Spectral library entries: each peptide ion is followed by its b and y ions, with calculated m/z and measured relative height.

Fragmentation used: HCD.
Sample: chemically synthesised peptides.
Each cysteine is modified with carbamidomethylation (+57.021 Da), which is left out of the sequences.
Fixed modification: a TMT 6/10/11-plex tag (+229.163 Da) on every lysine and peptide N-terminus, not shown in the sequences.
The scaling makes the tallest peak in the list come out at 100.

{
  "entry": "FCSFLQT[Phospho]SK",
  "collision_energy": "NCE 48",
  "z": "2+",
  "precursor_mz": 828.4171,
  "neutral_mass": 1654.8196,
  "mz": [377.239,624.301,537.269,463.308,376.276,771.370,884.454,772.380,885.464,1012.512],
  "intensity": [100.0,94.0,93.0,62.0,60.0,59.0,18.0,15.0,6.0,5.0],
  "ion": ["b1","b3","b2","y2","y1","b4","b5","y4","y5","b6"]
}

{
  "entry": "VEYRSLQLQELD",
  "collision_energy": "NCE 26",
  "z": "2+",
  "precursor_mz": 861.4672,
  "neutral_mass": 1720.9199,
  "mz": [738.406,794.948,673.885,458.281,1264.653,1393.696,329.239,553.314,609.856,1346.763,1105.620,1218.704,504.230,247.129,777.446,977.562,1475.806,376.171,617.314,621.345,864.478,1101.590,134.045,489.285],
  "intensity": [100.0,99.0,25.0,11.0,11.0,11.0,8.0,7.0,7.0,6.0,5.0,5.0,4.0,3.0,3.0,3.0,3.0,2.0,2.0,2.0,2.0,2.0,1.0,1.0],
  "ion": ["b10 2+","b11 2+","b9 2+","b2","y10","y11","b1","b7 2+","b8 2+","b9","b7","b8","y4","y2","b4","b6","b10","y3","y5","b3","b5","y9","y1","b6 2+"]
}

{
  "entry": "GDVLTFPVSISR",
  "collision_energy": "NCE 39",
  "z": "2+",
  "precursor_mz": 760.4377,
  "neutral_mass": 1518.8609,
  "mz": [402.219,862.487,715.419,175.119,614.371,501.287,658.388,1118.657,906.504,805.457,1019.588,287.192,462.267,262.151,403.232,375.235,1058.608,1145.640,1233.684,561.336,959.540],
  "intensity": [100.0,49.0,46.0,42.0,38.0,37.0,32.0,24.0,20.0,14.0,14.0,12.0,9.0,8.0,8.0,5.0,4.0,4.0,4.0,3.0,3.0],
  "ion": ["b2","b6","b5","y1","b4","b3","y6","y10","y8","y7","y9","b1","y4","y2","y7 2+","y3","b8","b9","y11","y5","b7"]
}

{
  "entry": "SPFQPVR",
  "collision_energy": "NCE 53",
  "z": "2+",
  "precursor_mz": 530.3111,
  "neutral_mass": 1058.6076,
  "mz": [317.202,175.119,561.323,371.240,414.255,689.382,743.420,646.367,274.187,499.299],
  "intensity": [100.0,71.0,35.0,18.0,10.0,8.0,5.0,4.0,2.0,2.0],
  "ion": ["b1","y1","b3","y3","b2","b4","y6","y5","y2","y4"]
}

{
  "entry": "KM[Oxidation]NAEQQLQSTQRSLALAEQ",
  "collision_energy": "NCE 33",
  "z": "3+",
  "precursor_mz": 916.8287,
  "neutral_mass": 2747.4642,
  "mz": [147.076,652.855,709.397,1145.123,524.797,1203.633,1201.665,588.826,773.427,1331.691,1237.183,276.119,347.156,1109.604,1301.705,1444.775,1116.601,587.428,887.495,460.240,816.943,1015.553,867.466,1048.586,1009.546,786.921,1176.645,1572.834,294.218,424.757,531.277,367.735],
  "intensity": [100.0,89.0,56.0,41.0,40.0,38.0,37.0,34.0,33.0,33.0,28.0,27.0,21.0,19.0,18.0,17.0,15.0,12.0,11.0,9.0,9.0,9.0,8.0,7.0,6.0,5.0,5.0,5.0,4.0,4.0,4.0,3.0],
  "ion": ["y1","b7 2+","b8 2+","b16 2+","b5 2+","y11","b17 2+","b6 2+","b9 2+","y12","b18 2+","y2","y3","b15 2+","b19 2+","y13","y10","b1","y8","y4","b10 2+","y9","b11 2+","b5","b13 2+","y14 2+","b6","y14","b1 2+","b3 2+","y5","b2 2+"]
}

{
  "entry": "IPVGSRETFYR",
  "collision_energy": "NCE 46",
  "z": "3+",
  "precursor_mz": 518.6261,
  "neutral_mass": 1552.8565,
  "mz": [343.254,175.119,606.312,586.298,715.341,338.182,440.307,485.251,596.397,535.314,539.375,420.269,484.790,508.251,557.786,608.848,683.429],
  "intensity": [100.0,56.0,17.0,15.0,13.0,8.0,6.0,6.0,6.0,5.0,5.0,4.0,3.0,2.0,2.0,2.0,2.0],
  "ion": ["b1","y1","y10 2+","y4","y5","y2","b2","y3","b4","b8 2+","b3","b6 2+","b7 2+","y8 2+","y9 2+","b9 2+","b5"]
}

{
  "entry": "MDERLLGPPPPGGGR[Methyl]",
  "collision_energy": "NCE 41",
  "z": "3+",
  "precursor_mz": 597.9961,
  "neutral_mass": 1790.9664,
  "mz": [522.789,476.238,658.875,554.305,651.357,381.194,189.135,457.252,571.315,805.432,748.410,619.842,326.182,277.656,361.211,594.354,605.280,918.516,374.709,437.736,716.389,494.278,360.199,668.368,1031.600,229.130,802.427,773.916,761.381,1044.571,303.178,987.549,246.156,716.895],
  "intensity": [100.0,72.0,71.0,60.0,60.0,48.0,45.0,42.0,34.0,34.0,33.0,31.0,26.0,21.0,17.0,16.0,16.0,15.0,12.0,11.0,11.0,10.0,8.0,8.0,8.0,7.0,6.0,5.0,4.0,4.0,3.0,3.0,2.0,2.0],
  "ion": ["b7 2+","b2","y13 2+","y6","y7","b4 2+","y1","y5","b8 2+","y9","y8","b9 2+","y7 2+","y6 2+","b1","y12 2+","b3","y10","y8 2+","b5 2+","y14 2+","b6 2+","y4","b10 2+","y11","y5 2+","b14 2+","b13 2+","b4","b7","y3","b6","y2","b11 2+"]
}

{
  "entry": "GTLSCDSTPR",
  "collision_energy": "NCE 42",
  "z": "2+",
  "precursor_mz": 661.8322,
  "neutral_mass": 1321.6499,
  "mz": [460.251,863.413,175.119,272.172,388.239,501.323,588.355,287.192,950.445,748.386,822.341,373.219,575.278,1051.493,935.425,1036.473],
  "intensity": [100.0,61.0,45.0,39.0,33.0,31.0,30.0,17.0,17.0,10.0,9.0,6.0,6.0,6.0,4.0,4.0],
  "ion": ["y4","b6","y1","y2","b2","b3","b4","b1","b7","b5","y7","y3","y5","b8","y8","y9"]
}